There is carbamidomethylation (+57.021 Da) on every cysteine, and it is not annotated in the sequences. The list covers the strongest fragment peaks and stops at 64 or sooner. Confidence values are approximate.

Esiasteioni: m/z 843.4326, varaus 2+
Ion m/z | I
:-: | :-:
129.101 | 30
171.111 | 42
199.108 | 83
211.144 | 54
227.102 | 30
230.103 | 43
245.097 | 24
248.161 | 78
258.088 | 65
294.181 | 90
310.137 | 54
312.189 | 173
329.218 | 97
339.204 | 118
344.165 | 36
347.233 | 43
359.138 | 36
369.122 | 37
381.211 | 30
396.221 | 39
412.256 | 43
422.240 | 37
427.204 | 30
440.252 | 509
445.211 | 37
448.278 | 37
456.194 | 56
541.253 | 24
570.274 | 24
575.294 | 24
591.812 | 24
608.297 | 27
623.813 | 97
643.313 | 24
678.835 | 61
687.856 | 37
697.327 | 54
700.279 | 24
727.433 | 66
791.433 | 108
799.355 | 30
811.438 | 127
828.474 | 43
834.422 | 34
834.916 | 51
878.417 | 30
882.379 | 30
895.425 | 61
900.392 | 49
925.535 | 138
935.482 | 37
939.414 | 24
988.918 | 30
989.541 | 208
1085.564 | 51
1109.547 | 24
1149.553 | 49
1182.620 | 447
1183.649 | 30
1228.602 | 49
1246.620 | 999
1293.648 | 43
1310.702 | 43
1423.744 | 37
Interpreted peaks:
  129.101 y(1)-H2O
  171.111 a(2)
  199.108 b(2)
  211.144 int PL
  245.097 int PM[Oxidation]
  248.161 y(2)
  294.181 b(3)-H2O
  312.189 b(3)
  329.218 y(3)-H2O
  339.204 int PLQ
  344.165 int PM[Oxidation]V
  347.233 y(3)
  359.138 int CPT
  396.221 y(7)++
  412.256 a(4)
  422.240 b(4)-H2O
  440.252 b(4)
  445.211 int TPM[Oxidation]V
  448.278 y(4)
  456.194 int PCPT
  575.294 y(10)++
  591.812 y(11)-CH4SO++
  623.813 y(11)++
  643.313 int PTPM[Oxidation]VT
  678.835 y(12)-H2O++
  697.327 b(6)
  700.279 int PCPTPM[Oxidation]
  727.433 y(7)-CH4SO
  791.433 y(7)
  811.438 p-CH4SO++
  834.422 p-H2O++
  834.916 p-NH3++
  878.417 b(8)-NH3
  895.425 b(8)
  925.535 y(9)-CH4SO
  989.541 y(9)
  1085.564 y(10)-CH4SO
  1149.553 y(10)
  1182.620 y(11)-CH4SO
  1228.602 y(11)-H2O
  1246.620 y(11)
Peptide: TPLQPCPTPM[Oxidation]VTVTK 0.99
Modified residues: oxidation on M10
Mass error: -1.3 ppm
Intensity explained: 84%
Bonds covered: 9 of 14
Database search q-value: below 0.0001
Order not shown by the fragments: T1-P2, P7-T8, P9-V11, T14-K15

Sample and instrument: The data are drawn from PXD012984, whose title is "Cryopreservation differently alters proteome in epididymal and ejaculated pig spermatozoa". The sample was prepared from Sus scrofa domesticus. Sperm pellets extracted in urea/thiourea/CHAPS buffer, cleaned by 1D SDS-PAGE, in-gel trypsin digestion; nanoLC C18 180 min gradient on TripleTOF 5600, data-dependent acquisition for the spectral library and SWATH for quantification. Sample conditions: material: spermatozoa. Proteins were subjected to digestion with trypsin. The instrument in this experiment was TripleTOF 5600.